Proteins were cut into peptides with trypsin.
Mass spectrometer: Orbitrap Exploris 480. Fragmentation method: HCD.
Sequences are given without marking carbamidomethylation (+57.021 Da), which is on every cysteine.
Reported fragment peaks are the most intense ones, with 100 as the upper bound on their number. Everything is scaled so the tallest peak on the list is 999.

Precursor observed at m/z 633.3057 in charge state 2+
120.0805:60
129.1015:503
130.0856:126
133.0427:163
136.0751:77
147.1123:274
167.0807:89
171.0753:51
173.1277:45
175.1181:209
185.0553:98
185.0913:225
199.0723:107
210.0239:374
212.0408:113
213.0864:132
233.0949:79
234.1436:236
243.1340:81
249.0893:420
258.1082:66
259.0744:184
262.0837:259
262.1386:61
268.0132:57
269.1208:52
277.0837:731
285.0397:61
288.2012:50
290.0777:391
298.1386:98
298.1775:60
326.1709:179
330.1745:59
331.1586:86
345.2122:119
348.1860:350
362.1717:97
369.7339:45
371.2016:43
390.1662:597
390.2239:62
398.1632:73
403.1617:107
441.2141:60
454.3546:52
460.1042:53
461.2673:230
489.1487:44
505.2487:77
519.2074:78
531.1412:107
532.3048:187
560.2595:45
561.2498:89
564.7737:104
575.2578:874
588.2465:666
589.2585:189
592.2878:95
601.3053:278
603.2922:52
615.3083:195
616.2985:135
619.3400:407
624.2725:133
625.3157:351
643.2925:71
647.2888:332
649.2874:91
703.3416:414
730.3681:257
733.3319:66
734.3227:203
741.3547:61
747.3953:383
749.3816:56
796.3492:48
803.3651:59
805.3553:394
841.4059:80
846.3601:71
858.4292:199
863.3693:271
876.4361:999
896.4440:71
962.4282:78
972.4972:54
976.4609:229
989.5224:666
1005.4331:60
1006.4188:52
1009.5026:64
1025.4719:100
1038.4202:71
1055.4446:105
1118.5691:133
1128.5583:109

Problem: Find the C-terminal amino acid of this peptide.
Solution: Lysine [K].

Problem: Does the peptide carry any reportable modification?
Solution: Yes: oxidation on M1.

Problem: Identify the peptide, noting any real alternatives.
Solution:
- M[+15.9949]EIEQSALNSK	very strong

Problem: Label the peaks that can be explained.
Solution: 129.1015: y1-H2O; 130.0856: y1-NH3; 147.1123: y1; 213.0864: b2-CH4SO; 234.1436: y2; 243.1340: internal-EI; 249.0893: a2; 258.1082: internal-EQ; 259.0744: b2-H2O; 277.0837: b2; 326.1709: b3-CH4SO; 330.1745: y3-H2O; 331.1586: y3-NH3; 348.1860: y3; 362.1717: a3; 390.1662: b3; 461.2673: y4; 519.2074: b4; 532.3048: y5; 601.3053: prec-CH4SO++; 619.3400: y6; 730.3681: y7-NH3; 747.3953: y7; 858.4292: y8-H2O; 876.4361: y8; 972.4972: y9-NH3; 989.5224: y9; 1118.5691: y10

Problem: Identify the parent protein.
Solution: Trimethylguanosine synthase (tgs-1, Q94013), residues 533 to 543.

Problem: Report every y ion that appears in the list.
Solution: y1, y2, y3, y4, y5, y6, y7, y8, y9 and y10.

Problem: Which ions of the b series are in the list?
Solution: b2, b3 and b4.